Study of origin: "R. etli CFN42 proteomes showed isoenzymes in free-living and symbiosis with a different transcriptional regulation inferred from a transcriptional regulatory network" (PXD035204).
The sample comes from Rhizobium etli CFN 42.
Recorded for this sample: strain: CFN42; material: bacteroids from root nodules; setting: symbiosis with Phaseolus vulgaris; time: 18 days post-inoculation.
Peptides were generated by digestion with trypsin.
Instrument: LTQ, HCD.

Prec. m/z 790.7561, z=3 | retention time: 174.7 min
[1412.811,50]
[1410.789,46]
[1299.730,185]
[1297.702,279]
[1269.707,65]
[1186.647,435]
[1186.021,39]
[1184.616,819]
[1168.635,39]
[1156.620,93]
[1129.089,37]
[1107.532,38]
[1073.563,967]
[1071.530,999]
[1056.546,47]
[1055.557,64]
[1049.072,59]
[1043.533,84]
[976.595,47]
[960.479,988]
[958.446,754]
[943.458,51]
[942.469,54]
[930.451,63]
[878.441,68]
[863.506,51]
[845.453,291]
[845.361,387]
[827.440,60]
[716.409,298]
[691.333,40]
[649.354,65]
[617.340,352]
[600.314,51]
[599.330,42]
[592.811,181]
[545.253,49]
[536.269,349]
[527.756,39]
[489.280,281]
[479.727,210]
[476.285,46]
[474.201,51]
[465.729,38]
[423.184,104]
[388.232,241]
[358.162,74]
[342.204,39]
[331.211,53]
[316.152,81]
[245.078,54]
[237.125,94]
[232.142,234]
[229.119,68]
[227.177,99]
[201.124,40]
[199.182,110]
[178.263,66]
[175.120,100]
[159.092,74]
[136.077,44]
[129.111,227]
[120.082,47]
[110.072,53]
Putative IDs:
- RIC(+57.02)DENGLLLILDEVQTGVGR (0.99)
Theoretical neutral mass: 2369.2373 Da; Precursor error: +3.9 ppm; Share of listed intensity explained: 89%; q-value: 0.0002; Protein match: Acetylornithine aminotransferase (argD, Q2KCV1); Protein positions: 204-224; Protein's organism: Rhizobium etli; Precursor neutral mass: 2369.246 Da; Order not fixed by the main ion series: R1-D4, E5-G7
Peak assignments:
[1412.811,50] (y13)
[1410.789,46] (b12)
[1299.730,185] (y12)
[1297.702,279] (b11)
[1269.707,65] (a11)
[1186.647,435] (y11)
[1186.021,39] (none)
[1184.616,819] (b10)
[1168.635,39] (y11-H2O)
[1156.620,93] (a10)
[1129.089,37] (none)
[1107.532,38] (none)
[1073.563,967] (y10)
[1071.530,999] (b9)
[1056.546,47] (y10-NH3)
[1055.557,64] (y10-H2O)
[1049.072,59] (none)
[1043.533,84] (a9)
[976.595,47] (none)
[960.479,988] (y9)
[958.446,754] (b8)
[943.458,51] (y9-NH3)
[942.469,54] (y9-H2O)
[930.451,63] (a8)
[878.441,68] (none)
[863.506,51] (none)
[845.453,291] (y8)
[845.361,387] (b7)
[827.440,60] (y8-H2O)
[716.409,298] (y7)
[691.333,40] (none)
[649.354,65] (b11(2+))
[617.340,352] (y6)
[600.314,51] (y6-NH3)
[599.330,42] (y6-H2O)
[592.811,181] (b10(2+))
[545.253,49] (b4)
[536.269,349] (b9(2+))
[527.756,39] (b9-NH3(2+))
[489.280,281] (y5)
[479.727,210] (b8(2+))
[476.285,46] (none)
[474.201,51] (none)
[465.729,38] (none)
[423.184,104] (b7(2+))
[388.232,241] (y4)
[358.162,74] (int. LDE)
[342.204,39] (int. ILD)
[331.211,53] (y3)
[316.152,81] (none)
[245.078,54] (int. DE)
[237.125,94] (none)
[232.142,234] (y2)
[229.119,68] (int. LD)
[227.177,99] (int. LL)
[201.124,40] (int. LD-CO)
[199.182,110] (int. LL-CO)
[178.263,66] (none)
[175.120,100] (y1)
[159.092,74] (none)
[136.077,44] (none)
[129.111,227] (none)
[120.082,47] (none)
[110.072,53] (none)